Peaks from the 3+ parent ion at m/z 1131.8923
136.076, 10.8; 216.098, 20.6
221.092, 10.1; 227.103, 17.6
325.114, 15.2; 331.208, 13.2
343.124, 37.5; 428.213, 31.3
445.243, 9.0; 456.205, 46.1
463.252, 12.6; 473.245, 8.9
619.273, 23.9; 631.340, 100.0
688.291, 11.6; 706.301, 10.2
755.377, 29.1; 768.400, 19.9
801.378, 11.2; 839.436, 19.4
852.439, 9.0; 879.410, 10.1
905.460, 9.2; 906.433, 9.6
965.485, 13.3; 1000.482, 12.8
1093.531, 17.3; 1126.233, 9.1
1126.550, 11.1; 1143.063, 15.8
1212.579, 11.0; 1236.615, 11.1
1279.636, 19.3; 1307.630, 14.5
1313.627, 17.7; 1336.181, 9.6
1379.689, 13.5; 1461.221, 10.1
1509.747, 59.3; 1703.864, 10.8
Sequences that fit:
- QSSGLYSLSSVVSVTSSSQPVTC[Carbamidomethyl]NVAHPATNTK (99%)
Modifications: carbamidomethylation on C23 | Precursor error: +1.0 ppm | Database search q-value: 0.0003
Peak identities:
y6 631.340
y14 1509.747
b5-NH3 456.205
b4-NH3 343.124
y14(2+) 755.377
b6-NH3 619.273
b2 216.098
y7 768.400
y8 839.436
y25(2+) 1279.636
y12 1313.627
y21(2+) 1093.531
y22(2+) 1143.063
y27(2+) 1379.689
y19(2+) 1000.482
y4 463.252
y11 1212.579
immonium Y 136.076
b7-NH3 706.301
y28(2+) 1461.221
y17(2+) 906.433
y26(2+) 1336.181
y4-H2O 445.243

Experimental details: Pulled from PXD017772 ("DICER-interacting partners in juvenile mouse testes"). The sample was sourced from Mus musculus. Sample conditions: material: testis lysate; time: 17-18 days postpartum; treatment: anti-DICER immunoprecipitation; extract: immunoprecipitate, on-bead trypsin digest. Cleaved with trypsin. How were the spectra acquired? On Q Exactive HF-X, using HCD.